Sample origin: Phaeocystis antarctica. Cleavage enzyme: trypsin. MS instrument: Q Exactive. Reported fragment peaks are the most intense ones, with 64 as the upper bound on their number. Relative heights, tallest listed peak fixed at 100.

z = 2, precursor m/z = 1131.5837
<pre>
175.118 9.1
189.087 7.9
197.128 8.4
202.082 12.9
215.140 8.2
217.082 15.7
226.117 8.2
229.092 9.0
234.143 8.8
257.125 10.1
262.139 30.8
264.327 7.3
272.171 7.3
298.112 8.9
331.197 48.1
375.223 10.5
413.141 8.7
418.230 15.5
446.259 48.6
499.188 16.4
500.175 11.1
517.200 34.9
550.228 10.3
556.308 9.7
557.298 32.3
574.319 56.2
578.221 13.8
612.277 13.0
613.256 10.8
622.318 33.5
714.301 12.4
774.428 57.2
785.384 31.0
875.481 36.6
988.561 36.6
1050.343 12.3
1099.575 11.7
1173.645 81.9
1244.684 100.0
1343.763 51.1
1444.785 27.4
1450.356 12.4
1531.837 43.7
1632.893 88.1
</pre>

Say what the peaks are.
- y2, 262.14
- y3, 375.22
- y4, 446.26
- y5, 574.32
- y7, 774.43
- y8, 875.48
- y9, 988.56
- y11, 1173.65
- y12, 1244.68
- y15, 1531.84
- b2, 202.08
- b5, 517.20
- y5-H2O, 556.31
- y5-NH3, 557.30
- b3-H2O, 298.11
- b4-NH3, 413.14
- b5-H2O, 499.19
- b5-NH3, 500.18
- b6-H2O, 612.28
- b6-NH3, 613.26
- b7-NH3, 714.30
- internal-TS, 189.09
- internal-IT-H2O, 197.13
- internal-IT, 215.14
- internal-NN, 229.09
- internal-AGQ, 257.13

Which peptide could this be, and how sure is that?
{"SNNNSITSTVAGQITSIQALDK": "secure"}

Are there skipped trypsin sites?
No, none.

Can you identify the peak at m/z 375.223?
m/z 375.223, ion y3, the last 3 residues (LDK), charge 1+.